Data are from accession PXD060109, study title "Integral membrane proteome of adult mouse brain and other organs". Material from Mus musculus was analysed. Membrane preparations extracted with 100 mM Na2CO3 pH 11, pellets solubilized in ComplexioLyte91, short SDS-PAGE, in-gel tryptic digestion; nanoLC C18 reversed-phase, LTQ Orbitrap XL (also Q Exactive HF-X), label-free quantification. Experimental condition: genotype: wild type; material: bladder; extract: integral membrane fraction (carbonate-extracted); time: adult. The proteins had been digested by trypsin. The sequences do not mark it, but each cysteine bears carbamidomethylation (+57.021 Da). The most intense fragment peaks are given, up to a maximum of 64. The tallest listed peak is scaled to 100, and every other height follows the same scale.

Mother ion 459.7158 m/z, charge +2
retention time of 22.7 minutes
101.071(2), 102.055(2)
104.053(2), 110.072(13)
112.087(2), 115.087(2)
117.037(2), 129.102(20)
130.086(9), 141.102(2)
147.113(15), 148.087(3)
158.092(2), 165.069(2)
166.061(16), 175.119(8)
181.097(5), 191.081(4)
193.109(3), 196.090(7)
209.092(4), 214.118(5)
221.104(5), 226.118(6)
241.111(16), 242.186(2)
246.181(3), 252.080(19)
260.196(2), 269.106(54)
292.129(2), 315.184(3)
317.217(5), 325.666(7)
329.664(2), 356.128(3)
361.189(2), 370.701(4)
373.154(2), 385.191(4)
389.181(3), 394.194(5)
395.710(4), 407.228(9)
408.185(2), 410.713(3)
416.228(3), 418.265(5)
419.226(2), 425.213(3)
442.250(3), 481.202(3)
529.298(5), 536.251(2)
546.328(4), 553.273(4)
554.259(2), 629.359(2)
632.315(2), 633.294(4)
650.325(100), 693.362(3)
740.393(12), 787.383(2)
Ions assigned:
mz,ion
101.071,Imm-Q
104.053,Imm-M
110.072,Imm-H
112.087,Imm-R-17
158.092,y1-17
175.119,y1
226.118,int PQ
241.111,a2
269.106,b2
292.129,int QY
325.666,y5^2+
385.191,y6-18^2+
389.181,int PQY
394.194,y6^2+
408.185,y3-17
425.213,y3
536.251,y4-17
553.273,y4
632.315,y5-18
633.294,y5-17
650.325,y5
787.383,y6
What it could be:
1) MHPQYSR - 0.99
Monoisotopic mass: 917.4178 Da
Bond coverage: 5 of 6
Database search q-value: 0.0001
Taxon: Mus musculus
Neutral mass: 917.417 Da